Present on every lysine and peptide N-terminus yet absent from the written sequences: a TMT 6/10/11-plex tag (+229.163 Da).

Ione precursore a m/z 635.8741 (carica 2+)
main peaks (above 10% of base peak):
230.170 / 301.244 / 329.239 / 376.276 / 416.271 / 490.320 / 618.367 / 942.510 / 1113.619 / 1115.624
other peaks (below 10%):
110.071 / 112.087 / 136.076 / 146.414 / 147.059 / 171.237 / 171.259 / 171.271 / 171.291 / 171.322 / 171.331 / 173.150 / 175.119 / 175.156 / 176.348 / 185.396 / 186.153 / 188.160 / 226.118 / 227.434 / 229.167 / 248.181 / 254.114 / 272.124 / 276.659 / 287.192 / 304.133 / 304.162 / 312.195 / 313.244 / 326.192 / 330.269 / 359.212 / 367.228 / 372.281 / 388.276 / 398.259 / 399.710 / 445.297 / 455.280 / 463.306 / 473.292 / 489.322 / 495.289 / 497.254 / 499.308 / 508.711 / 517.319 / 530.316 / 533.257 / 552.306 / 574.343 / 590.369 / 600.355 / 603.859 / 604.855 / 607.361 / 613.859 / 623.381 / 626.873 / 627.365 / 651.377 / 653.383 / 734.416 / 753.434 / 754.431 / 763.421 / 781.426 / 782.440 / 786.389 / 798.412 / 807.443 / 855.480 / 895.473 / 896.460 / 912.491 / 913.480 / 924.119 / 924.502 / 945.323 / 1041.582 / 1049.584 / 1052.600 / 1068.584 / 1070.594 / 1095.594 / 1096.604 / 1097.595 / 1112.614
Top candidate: VSTTYNK [confident]
Precursor error: +0.2 ppm | Explained intensity: 59% | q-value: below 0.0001 | From protein: Zinc finger CCHC domain-containing protein 9 (ZCCHC9, Q8N567) | Position in protein: 7-13 | Organism: Homo sapiens | Observed mass: 1269.734 Da | Stretches of unproven order: none
What each peak is: {"immonium Y": 136.076, "cleaved tag": 230.170, "a1": 301.244, "b1": 329.239, "y1": 376.276, "a2": 388.276, "b2-H2O": 398.259, "b2": 416.271, "y2-NH3": 473.292, "a3": 489.322, "y2": 490.320, "b3-H2O": 499.308, "b3": 517.319, "a4": 590.369, "b4-H2O": 600.355, "b4": 618.367, "precursor-H2O 2+": 626.873, "precursor-NH3 2+": 627.365, "y3": 653.383, "a5": 753.434, "y4": 754.431, "b5-H2O": 763.421, "b5": 781.426, "y5": 855.480, "b6": 895.473, "y6-H2O": 924.502, "y6": 942.510}

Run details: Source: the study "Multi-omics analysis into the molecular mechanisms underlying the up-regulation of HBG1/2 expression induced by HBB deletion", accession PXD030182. Origin (species): Homo sapiens. The sample: strain: HUDEP2; material: cells; mixed conditions: wild type and HBB knockout. The enzyme used for digestion was trypsin. These are HCD spectra acquired on LTQ Orbitrap.